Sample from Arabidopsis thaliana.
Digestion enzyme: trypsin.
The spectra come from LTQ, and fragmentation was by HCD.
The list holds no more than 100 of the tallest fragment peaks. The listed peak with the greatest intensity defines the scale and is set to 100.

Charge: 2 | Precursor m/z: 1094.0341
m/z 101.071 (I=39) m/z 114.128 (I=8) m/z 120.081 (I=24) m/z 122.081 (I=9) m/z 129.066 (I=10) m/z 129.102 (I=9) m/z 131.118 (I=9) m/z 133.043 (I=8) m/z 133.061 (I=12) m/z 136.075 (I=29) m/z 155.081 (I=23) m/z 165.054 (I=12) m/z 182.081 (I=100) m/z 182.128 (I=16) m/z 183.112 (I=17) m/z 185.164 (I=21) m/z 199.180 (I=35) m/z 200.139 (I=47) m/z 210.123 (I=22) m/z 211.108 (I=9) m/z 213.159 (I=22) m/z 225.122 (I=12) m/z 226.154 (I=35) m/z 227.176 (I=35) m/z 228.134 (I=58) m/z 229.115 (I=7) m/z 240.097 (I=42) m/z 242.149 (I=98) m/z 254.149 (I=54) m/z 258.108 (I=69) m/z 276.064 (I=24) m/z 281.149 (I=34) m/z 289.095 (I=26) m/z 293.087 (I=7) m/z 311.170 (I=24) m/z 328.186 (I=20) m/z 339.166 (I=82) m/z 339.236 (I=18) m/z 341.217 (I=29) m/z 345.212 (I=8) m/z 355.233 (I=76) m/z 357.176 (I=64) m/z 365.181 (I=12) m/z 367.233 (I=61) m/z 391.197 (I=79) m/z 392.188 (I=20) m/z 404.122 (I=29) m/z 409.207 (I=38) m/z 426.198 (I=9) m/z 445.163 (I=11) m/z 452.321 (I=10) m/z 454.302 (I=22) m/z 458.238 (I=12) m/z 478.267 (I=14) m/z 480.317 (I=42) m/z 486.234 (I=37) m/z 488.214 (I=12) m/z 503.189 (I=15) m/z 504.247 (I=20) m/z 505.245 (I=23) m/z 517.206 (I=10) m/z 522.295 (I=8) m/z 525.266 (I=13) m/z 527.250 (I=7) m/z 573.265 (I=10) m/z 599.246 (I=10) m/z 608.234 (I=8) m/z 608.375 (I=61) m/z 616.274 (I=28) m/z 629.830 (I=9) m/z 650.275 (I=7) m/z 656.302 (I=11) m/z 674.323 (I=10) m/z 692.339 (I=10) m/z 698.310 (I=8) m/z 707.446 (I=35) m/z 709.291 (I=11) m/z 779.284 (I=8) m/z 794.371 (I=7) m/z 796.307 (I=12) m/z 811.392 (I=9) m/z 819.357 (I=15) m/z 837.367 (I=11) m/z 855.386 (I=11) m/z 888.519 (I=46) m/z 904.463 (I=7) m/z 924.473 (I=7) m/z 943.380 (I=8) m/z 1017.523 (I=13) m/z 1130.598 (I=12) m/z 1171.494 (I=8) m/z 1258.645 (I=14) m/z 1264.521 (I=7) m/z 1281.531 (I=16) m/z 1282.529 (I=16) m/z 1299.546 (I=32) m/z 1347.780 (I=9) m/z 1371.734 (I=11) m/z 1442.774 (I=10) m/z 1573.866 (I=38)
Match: EQVFSTYSDNQPGVLIQVY, very strong
Modified residues: none
Molecular formula: C99H147N23O33
Monoisotopic mass: 2186.0532 Da
Mass error: +0.2 ppm
Bond coverage: 10 of 18
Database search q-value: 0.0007
Observed mass: 2186.054 Da
Specificity: one end was not made by the enzyme
Order taken from the database: E1-Q2, S5-Y7, S8-N10, P12-L15
Ion assignments: 101.071: imm. Q, 120.081: imm. F, 136.075: imm. Y, 182.081: y1, 240.097: b2-H2O, 254.149: PGV internal, 258.108: b2, 281.149: y2, 339.166: b3-H2O, 341.217: IQV internal, 355.233: LIQ internal, 357.176: b3, 367.233: PGVL internal, 391.197: y3-H2O, 409.207: y3, 454.302: VLIQ internal, 480.317: PGVLI internal, 486.234: b4-H2O, 504.247: b4, 522.295: y4, 573.265: b5-H2O, 608.375: PGVLIQ internal, 855.386: b7, 888.519: y8, 1171.494: b10, 1281.531: b11-H2O, 1282.529: b11-NH3, 1299.546: b11